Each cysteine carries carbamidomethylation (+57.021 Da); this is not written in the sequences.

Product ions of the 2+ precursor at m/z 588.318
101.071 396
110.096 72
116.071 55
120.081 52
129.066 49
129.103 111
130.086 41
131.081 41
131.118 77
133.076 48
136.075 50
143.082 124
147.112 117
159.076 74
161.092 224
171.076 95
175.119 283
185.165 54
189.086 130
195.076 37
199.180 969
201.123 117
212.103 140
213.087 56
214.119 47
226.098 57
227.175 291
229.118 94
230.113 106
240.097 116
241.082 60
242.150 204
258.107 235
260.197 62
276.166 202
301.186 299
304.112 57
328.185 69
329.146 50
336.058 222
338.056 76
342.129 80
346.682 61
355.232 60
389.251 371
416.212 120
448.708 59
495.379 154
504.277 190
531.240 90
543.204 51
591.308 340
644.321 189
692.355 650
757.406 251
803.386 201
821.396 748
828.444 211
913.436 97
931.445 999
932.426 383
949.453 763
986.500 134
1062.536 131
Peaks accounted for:
ion	m/z
y8-H2O+	931.45
a2+	199.18
y8+	949.45
y7+	821.40
y6+	692.36
imm Q	101.07
y8-NH3+	932.43
y3+	389.25
y5+	591.31
b2+	227.18
y1+	175.12
int(QE)	258.11
int(TS-CO)	161.09
int(LQ)	242.15
y2+	276.17
y7-H2O+	803.39
y4+	504.28
y9+	1062.54
int(TS)	189.09
int(DI-CO)	201.12
int(QE-H2O)	240.10
int(QE-CO)	230.11
int(TS-H2O)	171.08
int(DI)	229.12
y6++	346.68
b3+	355.23
int(TSD)	304.11
Matches:
1. ILQETSDITR, probability 99%
Modifications: none; Monoisotopic mass: 1174.6194 Da; Backbone bonds with an ion: 9 of 9; Precursor neutral mass: 1174.621 Da; Stretches of unproven order: none

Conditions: The peptides come from proteins digested with trypsin. The instrument used was Q Exactive. Charge deconvolution was applied to those fragments whose charge was readable.